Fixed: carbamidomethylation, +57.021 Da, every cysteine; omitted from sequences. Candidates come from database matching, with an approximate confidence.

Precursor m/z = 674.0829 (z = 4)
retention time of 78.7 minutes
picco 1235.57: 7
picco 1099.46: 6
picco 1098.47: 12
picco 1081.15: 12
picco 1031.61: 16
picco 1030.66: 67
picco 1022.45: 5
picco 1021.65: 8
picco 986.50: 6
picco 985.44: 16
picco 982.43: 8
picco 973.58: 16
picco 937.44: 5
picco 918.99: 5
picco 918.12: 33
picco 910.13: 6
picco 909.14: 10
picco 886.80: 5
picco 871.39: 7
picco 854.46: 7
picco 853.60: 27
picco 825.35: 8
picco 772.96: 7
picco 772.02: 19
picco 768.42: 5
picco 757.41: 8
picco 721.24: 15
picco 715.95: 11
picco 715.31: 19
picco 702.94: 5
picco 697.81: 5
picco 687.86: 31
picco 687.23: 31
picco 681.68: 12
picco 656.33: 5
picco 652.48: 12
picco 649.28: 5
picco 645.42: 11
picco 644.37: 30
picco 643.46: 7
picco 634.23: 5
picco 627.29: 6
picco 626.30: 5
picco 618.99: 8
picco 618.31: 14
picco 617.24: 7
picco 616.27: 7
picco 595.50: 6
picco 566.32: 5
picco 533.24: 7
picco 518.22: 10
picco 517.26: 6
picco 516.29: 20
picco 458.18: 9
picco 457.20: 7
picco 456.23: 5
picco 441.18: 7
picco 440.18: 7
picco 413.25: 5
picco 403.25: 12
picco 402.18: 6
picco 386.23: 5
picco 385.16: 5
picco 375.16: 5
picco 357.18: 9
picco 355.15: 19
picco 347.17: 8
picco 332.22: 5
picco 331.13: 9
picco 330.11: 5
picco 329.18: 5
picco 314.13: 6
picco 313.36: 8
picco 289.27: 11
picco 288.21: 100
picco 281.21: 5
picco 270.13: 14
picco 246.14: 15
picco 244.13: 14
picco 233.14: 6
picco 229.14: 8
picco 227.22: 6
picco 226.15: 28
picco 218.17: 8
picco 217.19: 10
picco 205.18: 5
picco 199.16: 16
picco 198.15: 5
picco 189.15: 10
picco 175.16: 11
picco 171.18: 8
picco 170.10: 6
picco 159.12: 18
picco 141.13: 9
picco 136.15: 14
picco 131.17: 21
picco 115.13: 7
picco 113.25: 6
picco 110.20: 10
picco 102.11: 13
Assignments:
m/z 288.21: y2
m/z 1030.66: y17²⁺
m/z 918.12: y15²⁺
m/z 687.23: y11²⁺
m/z 687.86: y17³⁺
m/z 644.37: y5
m/z 853.60: y14²⁺
m/z 131.17: a2
m/z 516.29: y4
m/z 772.02: y13²⁺
m/z 715.31: y12²⁺ or y18-H2O³⁺
m/z 159.12: b2
m/z 985.44: y8
m/z 270.13: b3-H2O or y2-H2O
m/z 136.15: imm. Y
m/z 618.31: y10²⁺
m/z 403.25: y3
m/z 652.48: b12-H2O²⁺
m/z 1081.15: y18²⁺ or b19-NH3²⁺
m/z 175.16: y1
m/z 645.42: y5 isotope
m/z 909.14: y15-H2O²⁺
m/z 110.20: imm. H
m/z 141.13: b2-H2O
m/z 757.41: y6
m/z 616.27: b6-H2O
m/z 533.24: b5
m/z 986.50: y8 isotope
m/z 402.18: b4
m/z 517.26: y4 isotope
m/z 386.23: y3-NH3
m/z 634.23: b6
Top hit: ASENMTPQEYIGHHLNNLQLDLR
How sure: high
Modified residues: none
Elemental formula: C115H181N35O38S
Theoretical neutral mass: 2692.3027 Da
Explained intensity: 52%
Bonds covered: 16 of 22
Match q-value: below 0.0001

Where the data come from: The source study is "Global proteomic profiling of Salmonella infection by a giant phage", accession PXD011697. The biological material was derived from Salmonella phage SPN3US. Experimental condition: material: cells; medium: M9CA medium with glucose. The enzyme used for digestion was trypsin. For these measurements the instrument was Orbitrap Fusion Lumos. Expect fragment mass errors of up to 0.5 m/z.